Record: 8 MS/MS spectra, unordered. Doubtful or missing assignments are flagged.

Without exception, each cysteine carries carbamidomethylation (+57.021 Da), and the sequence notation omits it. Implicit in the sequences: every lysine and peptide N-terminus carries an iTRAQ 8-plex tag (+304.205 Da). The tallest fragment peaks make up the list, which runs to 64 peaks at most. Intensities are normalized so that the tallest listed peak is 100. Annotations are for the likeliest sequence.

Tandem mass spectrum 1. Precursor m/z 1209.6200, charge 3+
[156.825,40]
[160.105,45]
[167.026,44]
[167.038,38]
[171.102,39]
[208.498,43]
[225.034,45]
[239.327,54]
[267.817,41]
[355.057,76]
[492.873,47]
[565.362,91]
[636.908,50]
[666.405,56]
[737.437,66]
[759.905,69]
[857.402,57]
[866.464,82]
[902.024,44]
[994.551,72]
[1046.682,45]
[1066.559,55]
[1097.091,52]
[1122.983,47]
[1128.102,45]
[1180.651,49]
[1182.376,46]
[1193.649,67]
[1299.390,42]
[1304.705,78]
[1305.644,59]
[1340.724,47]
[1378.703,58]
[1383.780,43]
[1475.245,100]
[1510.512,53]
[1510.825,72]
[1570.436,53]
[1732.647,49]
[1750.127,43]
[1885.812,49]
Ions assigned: -
First choice: unassigned

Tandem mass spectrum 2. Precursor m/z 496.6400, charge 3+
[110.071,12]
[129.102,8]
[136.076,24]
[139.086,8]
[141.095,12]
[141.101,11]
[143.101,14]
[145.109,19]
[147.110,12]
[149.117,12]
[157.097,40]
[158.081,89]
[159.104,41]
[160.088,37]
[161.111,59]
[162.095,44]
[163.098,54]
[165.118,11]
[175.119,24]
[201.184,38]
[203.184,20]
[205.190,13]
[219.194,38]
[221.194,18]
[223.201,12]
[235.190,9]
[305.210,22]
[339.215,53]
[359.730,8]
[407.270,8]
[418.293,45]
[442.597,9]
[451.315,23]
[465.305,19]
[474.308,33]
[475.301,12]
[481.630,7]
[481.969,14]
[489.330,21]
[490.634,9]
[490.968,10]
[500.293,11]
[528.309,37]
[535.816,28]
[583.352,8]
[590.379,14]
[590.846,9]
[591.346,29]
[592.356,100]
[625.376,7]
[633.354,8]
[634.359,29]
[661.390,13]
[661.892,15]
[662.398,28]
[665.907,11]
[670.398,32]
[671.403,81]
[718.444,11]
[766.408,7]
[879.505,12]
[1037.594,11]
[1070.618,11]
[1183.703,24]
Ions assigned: -
First choice: no peptide assigned

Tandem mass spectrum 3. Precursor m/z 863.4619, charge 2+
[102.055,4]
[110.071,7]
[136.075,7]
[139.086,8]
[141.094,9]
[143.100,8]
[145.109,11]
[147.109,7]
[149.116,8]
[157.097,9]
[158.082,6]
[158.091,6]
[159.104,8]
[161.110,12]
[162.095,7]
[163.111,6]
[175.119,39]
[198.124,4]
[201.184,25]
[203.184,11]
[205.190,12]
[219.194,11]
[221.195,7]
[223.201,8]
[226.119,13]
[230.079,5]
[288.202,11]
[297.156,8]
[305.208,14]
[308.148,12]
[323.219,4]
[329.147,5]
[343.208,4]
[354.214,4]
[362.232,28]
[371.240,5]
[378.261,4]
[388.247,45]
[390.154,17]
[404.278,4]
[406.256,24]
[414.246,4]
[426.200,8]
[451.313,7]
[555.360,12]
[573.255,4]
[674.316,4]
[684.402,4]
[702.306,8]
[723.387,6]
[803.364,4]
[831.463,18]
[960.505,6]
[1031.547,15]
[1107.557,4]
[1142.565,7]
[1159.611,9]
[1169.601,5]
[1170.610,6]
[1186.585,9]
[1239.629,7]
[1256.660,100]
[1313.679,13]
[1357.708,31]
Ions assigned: y11-CH4SO at 1256.660 | y1 at 175.119 | b1 at 406.256 | b5 at 831.463 | y9-CH4SO at 1031.547 | y5-CH4SO at 555.360 | y2 at 288.202 | y10-CH4SO at 1159.611 | b6-H2O at 960.505 | y1-NH3 at 158.091 | y3-CH4SO at 371.240 | immonium E at 102.055 | a1 at 378.261 | b7 at 1107.557 | b4-H2O at 684.402
First choice: TPQAEFELAM[+15.9949]LR
ID confidence: leaning
Close rivals: none found

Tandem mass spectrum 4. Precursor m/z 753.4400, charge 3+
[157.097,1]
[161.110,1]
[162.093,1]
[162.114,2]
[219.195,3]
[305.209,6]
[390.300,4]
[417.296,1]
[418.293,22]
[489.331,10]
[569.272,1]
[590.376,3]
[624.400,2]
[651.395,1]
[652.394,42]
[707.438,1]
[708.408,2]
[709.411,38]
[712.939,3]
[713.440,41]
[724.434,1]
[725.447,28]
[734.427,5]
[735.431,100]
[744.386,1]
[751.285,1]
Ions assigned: -
First choice: no reliable match

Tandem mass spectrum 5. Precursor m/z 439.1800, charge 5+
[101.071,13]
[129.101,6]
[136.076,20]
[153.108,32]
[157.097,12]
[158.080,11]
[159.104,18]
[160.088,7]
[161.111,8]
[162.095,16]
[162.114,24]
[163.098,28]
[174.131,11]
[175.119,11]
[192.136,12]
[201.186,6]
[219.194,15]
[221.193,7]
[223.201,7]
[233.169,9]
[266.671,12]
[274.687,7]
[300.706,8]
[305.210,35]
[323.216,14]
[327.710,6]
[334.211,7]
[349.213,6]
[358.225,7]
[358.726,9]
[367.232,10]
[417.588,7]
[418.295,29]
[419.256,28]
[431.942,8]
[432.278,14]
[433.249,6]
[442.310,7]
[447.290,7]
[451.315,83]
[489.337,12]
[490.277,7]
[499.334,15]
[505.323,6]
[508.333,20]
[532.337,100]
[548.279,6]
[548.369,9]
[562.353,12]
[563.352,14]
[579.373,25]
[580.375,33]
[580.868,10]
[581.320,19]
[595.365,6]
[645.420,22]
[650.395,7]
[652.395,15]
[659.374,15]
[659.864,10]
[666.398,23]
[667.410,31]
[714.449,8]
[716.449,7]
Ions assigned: -
First choice: no reliable match

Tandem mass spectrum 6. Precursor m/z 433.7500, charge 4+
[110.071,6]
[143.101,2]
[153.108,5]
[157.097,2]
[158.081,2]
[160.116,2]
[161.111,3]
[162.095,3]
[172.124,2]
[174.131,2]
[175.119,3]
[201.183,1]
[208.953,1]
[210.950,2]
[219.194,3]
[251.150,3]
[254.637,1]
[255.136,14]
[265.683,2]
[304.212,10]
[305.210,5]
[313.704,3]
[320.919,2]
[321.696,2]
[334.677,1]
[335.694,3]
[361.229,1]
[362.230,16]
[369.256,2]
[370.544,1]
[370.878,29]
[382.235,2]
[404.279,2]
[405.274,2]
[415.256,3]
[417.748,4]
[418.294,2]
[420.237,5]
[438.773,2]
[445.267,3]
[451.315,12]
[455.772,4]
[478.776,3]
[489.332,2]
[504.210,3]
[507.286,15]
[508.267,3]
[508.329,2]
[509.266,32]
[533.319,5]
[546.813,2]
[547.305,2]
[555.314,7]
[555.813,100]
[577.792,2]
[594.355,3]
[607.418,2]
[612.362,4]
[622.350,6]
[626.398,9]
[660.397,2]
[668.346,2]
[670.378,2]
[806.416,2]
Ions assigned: y7++ at 555.813 | b2 at 509.266 | y7+++ at 370.878 | b1 at 362.230 | y6++ at 507.286 | y2++ at 304.212 | b3 at 622.350 | intact tag at 305.210 | y8++ at 612.362 | prec-CH4SO++++ at 417.748 | y5++ at 478.776 | b2-CH4SO at 445.267 | int PGFSD at 504.210 | a3 at 594.355 | y1 at 175.119 | y7-NH3++ at 547.305 | y2 at 607.418 | y7-H2O++ at 546.813
First choice: GM[+15.9949]LPGFSDKR
ID confidence: leaning
Close rivals: none found

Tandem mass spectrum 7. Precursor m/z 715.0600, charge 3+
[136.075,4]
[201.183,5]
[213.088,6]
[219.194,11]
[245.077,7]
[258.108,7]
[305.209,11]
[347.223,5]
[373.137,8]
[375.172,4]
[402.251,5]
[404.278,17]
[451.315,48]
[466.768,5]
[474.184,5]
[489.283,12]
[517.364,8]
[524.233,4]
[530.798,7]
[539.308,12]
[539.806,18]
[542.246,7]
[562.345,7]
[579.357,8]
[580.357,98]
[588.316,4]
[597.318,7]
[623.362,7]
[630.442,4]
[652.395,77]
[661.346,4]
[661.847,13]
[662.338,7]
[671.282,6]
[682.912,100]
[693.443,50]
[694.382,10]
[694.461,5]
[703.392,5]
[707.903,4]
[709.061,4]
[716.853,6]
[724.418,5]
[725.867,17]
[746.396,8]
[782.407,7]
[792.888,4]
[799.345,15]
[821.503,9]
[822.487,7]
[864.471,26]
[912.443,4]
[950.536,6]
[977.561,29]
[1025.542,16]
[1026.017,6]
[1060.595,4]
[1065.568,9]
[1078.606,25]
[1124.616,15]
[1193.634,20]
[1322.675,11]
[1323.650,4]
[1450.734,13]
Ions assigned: -
First choice: none found

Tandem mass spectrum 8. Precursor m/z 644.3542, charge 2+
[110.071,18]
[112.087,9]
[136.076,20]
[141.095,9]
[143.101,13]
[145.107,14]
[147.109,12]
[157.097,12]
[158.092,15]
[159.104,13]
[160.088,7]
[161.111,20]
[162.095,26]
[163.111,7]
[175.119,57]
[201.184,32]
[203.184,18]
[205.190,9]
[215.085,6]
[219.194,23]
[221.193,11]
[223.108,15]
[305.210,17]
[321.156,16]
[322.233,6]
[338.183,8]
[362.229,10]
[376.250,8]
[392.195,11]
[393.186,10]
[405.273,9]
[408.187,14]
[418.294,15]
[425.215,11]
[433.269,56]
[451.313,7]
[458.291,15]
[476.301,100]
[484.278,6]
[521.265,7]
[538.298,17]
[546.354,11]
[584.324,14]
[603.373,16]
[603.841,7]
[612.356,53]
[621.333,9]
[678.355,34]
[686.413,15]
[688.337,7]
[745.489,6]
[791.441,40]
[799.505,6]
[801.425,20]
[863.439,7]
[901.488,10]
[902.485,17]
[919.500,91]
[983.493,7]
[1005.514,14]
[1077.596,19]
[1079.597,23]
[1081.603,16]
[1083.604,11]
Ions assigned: y1 at 175.119 | b1 at 433.269 | prec-CH4SO++ at 612.356 | y7-CH4SO at 791.441 | y6-CH4SO at 678.355 | immonium Y at 136.076 | y4 at 538.298 | intact tag at 305.210 | y2-NH3 at 321.156 | b3 at 603.373 | b4-CH4SO at 686.413 | y1-NH3 at 158.092 | y3-NH3 at 408.187 | b2 at 546.354 | y3 at 425.215 | a1 at 405.273 | y5-CH4SO at 621.333 | immonium R-NH3 at 112.087 | y2 at 338.183 | y4-NH3 at 521.265
First choice: QLGM[+15.9949]ISYR
ID confidence: fairly confident
Close rivals: none found

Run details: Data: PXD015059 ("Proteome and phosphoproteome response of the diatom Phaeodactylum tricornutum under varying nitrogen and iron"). Taxonomy: Phaeodactylum tricornutum. Proteins were digested with trypsin. Note that the instrument was LTQ Orbitrap Velos.